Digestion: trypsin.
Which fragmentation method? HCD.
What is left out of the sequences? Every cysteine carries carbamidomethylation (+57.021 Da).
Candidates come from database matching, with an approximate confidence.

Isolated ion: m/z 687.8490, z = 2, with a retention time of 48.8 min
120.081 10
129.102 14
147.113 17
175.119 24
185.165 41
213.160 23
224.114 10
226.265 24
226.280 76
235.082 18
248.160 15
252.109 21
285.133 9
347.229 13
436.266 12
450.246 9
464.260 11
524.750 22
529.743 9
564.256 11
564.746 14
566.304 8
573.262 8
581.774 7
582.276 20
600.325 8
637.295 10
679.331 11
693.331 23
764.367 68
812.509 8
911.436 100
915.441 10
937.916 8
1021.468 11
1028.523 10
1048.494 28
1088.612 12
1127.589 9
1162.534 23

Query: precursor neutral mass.
A neutral mass of 1373.683 Da follows from (m/z − 1.00728) × 2.

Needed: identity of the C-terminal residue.
R, that is, arginine.

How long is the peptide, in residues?
Its length is 11 residues.

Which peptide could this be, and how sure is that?
LVNHFANEFQR (0.99)

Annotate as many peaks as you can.
175.119 [y1 +R], 450.246 [y3 +FQ], 693.331 [y5 +NE], 764.367 [y6 +A], 911.436 [y7 +F], 1048.494 [y8 +H], 524.750 [y8^2], 1162.534 [y9 +N], 581.774 [y9^2], 213.160 [b2 +LV], 464.260 [b4 +NH], 573.262 [y9-NH3^2], 185.165 [a2], 436.266 [a4], 679.331 [parent-NH3^2], 224.114 [NH-CO internal], 252.109 [NH internal], 285.133 [HF internal], 120.081 [imm. F]

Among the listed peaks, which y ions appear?
y1, y3, y5, y6, y7, y8 and y9.

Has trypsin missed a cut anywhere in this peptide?
No.

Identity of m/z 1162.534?
Assignment for m/z 1162.534: y9, i.e. the last 9 residues (NHFANEFQR), charge 1+.